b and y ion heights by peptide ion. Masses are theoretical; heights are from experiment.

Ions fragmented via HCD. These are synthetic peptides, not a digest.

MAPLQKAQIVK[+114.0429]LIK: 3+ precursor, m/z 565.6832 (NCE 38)
147.113 659 y1
203.085 549 b2
260.197 390 y2
300.138 40 b3
373.281 370 y3
577.885 390 y9²⁺
615.419 979 y4
641.914 170 y10²⁺
698.456 430 y11²⁺
714.487 899 y5
746.982 320 y12²⁺
782.501 240 y13²⁺
827.571 500 y6
955.630 370 y7
1026.667 999 y8
1154.762 480 y9
1282.821 100 y10

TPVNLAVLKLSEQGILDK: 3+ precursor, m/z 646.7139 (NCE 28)
147.113 163 y1
199.108 302 b2
262.140 186 y2
298.176 209 b3
375.224 163 y3
412.219 116 b4
501.777 70 y9²⁺
525.303 116 b5
545.329 116 y5
565.824 163 y10²⁺
596.340 93 b6
622.366 139 y11²⁺
671.901 186 y12²⁺
673.388 139 y6
695.409 186 b7
707.419 674 y13²⁺
725.917 46 b14²⁺
763.961 302 y14²⁺
782.459 46 b15²⁺
802.430 116 y7
808.493 139 b8
820.983 999 y15²⁺
870.517 790 y16²⁺
889.463 534 y8
919.043 209 y17²⁺
1002.547 348 y9
1130.642 93 y10
1243.726 70 y11

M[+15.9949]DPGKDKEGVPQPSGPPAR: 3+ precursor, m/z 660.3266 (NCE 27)
263.070 266 b2
341.188 200 y7²⁺
453.743 932 y9²⁺
497.283 33 y5
537.250 133 b10²⁺
584.315 33 y6
649.806 300 b12²⁺
681.368 999 y7
809.426 67 y8
810.429 33 y16²⁺
858.955 233 y17²⁺
906.479 366 y9
1073.493 366 b10

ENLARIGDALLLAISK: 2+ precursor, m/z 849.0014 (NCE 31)
147.113 240 y1
234.145 999 y2
244.093 60 b2
347.229 400 y3
357.177 70 b3
418.266 420 y4
428.214 20 b4
435.227 10 b8²⁺
470.746 220 b9²⁺
527.288 699 b10²⁺
531.350 190 y5
583.830 919 b11²⁺
640.372 390 b12²⁺
644.434 80 y6
670.917 10 y13²⁺
675.891 210 b13²⁺
697.399 50 b6
727.459 20 y14²⁺
732.433 20 b14²⁺
754.421 10 b7
757.518 20 y7
775.949 40 b15²⁺
784.480 110 y15²⁺
828.555 150 y8
869.448 490 b8
940.485 240 b9
943.582 10 y9
1000.604 60 y10
1053.569 759 b10
1113.688 40 y11
1166.653 899 b11
1279.737 400 b12
1340.826 10 y13
1350.774 809 b13
1463.858 450 b14
1550.890 90 b15

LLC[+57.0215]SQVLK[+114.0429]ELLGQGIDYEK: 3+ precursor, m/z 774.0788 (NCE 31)
147.113 80 y1
227.175 340 b2
276.155 40 y2
387.206 150 b3
439.219 140 y3
511.761 30 y9²⁺
554.246 180 y4
593.318 80 b9²⁺
602.297 70 b5
649.860 30 b10²⁺
667.330 50 y5
701.365 200 b6
724.351 290 y6
753.894 100 y12²⁺
810.436 90 y13²⁺
814.449 80 b7
852.410 100 y7
859.970 50 y14²⁺
909.431 999 y8
941.509 20 b16²⁺
967.515 110 y16²⁺
1022.515 460 y9
1047.530 240 y17²⁺
1056.587 20 b8
1135.599 150 y10
1185.630 80 b9
1264.642 140 y11
1298.714 30 b10
1506.780 40 y12
1619.864 40 y13

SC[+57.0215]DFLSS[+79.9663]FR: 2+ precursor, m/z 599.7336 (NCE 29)
175.119 340 y1
248.070 869 b2
322.187 240 y2
363.097 999 b3
489.186 180 y3
510.165 250 b4
556.218 100 y8²⁺
576.218 220 y4
623.249 80 b5
689.302 350 y5
836.370 539 y6
951.397 609 y7

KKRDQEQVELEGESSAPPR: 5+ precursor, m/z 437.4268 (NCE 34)
129.102 567 b2²⁺
175.119 756 y1
185.116 189 y3²⁺
272.172 378 y2
338.189 27 b8³⁺
369.224 999 y3
393.217 81 b6²⁺
440.262 216 y4
457.246 432 b7²⁺
506.780 351 b8²⁺
527.294 135 y5
571.302 432 b9²⁺
614.326 189 y6
627.844 162 b10²⁺
692.365 108 b11²⁺
720.876 162 b12²⁺
785.397 81 b13²⁺
800.390 81 y8

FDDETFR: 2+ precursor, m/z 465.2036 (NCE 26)
175.119 50 y1
263.103 370 b2
322.187 70 y2
378.130 100 b3
423.235 220 y3
552.278 220 y4
667.305 999 y5
782.332 799 y6

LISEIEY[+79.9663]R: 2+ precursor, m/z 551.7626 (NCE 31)
175.119 30 y1
227.175 150 b2
314.207 20 b3
330.641 10 y4²⁺
418.149 80 y2
443.250 20 b4
547.191 110 y3
660.275 180 y4
789.318 40 y5
876.350 999 y6
989.434 50 y7

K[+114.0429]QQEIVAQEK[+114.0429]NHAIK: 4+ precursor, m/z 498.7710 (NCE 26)
147.113 50 y1
260.197 20 y2
314.656 80 b4²⁺
331.234 20 y3
371.204 80 b2
384.876 50 y9³⁺
417.898 120 y10³⁺
420.732 30 b6²⁺
477.262 50 y7²⁺
499.262 370 b3
541.291 180 y8²⁺
576.810 789 y9²⁺
626.344 999 y10²⁺
628.305 450 b4
682.886 240 y11²⁺
741.389 270 b5
747.407 100 y12²⁺
811.436 30 y13²⁺
824.474 30 y6
840.457 40 b6
953.516 40 y7

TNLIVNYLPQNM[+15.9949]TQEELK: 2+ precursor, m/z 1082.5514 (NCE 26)
147.113 20 y1
216.098 160 b2
329.182 410 b3
442.266 170 b4
541.334 70 b5
617.293 40 y10²⁺
655.377 40 b6
747.388 30 y6
818.441 150 b7
931.525 70 b8
1008.467 30 y8
1233.578 999 y10
1346.662 210 y11
1509.725 90 y12
1623.768 190 y13
1722.837 110 y14